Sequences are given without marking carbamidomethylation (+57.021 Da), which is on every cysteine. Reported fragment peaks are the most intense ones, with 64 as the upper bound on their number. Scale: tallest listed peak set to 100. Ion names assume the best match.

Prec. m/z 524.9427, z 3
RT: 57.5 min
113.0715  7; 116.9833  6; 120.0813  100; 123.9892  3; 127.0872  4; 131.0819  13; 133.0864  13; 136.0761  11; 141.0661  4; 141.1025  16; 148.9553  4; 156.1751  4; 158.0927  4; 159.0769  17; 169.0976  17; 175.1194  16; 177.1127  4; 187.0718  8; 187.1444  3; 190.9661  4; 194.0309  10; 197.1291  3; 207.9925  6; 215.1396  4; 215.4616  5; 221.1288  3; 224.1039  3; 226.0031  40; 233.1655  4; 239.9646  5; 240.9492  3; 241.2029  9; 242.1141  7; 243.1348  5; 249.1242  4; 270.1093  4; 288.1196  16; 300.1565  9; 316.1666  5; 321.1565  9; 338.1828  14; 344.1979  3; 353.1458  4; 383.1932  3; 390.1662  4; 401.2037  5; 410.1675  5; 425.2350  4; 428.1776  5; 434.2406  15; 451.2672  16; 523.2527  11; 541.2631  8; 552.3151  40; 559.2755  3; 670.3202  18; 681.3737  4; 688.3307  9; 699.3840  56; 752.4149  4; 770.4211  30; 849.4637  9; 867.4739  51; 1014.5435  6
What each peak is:
120.0813: imm. F
699.3840: y5
867.4739: y7
552.3151: y4
770.4211: y6
169.0976: int PA
159.0769: b2
451.2672: y3
175.1194: y1
288.1196: int TGE
141.1025: int PA-28
434.2406: y7^2+
338.1828: y2
131.0819: a2
136.0761: imm. Y
849.4637: y7-18
300.1565: int GEL
321.1565: y2-17
688.3307: b7-18
187.0718: int GE
541.2631: b6-18
242.1141: b3-18
1014.5435: y8
401.2037: int TGEL
316.1666: int FPA
428.1776: b5-18
243.1348: int EL
141.0661: b2-18
752.4149: y6-18
270.1093: int TGE-18
249.1242: int FT
158.0927: y1-17
215.1396: int TL
425.2350: y7-18^2+
681.3737: y5-18
197.1291: int TL-18
187.1444: int TL-28
221.1288: int FT-28
559.2755: b6
Hits: {"GTTGELFPAFTLYR": 0.99}
Molecular formula: C74H109N17O21; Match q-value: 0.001; Organism: Candidatus Nitrospira; Precursor neutral mass: 1571.806 Da

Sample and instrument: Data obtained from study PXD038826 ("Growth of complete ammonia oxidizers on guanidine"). Origin (species): Candidatus Nitrospira inopinata. The peptides come from proteins digested with trypsin. Precursors were fragmented using HCD; instrument: Q Exactive HF.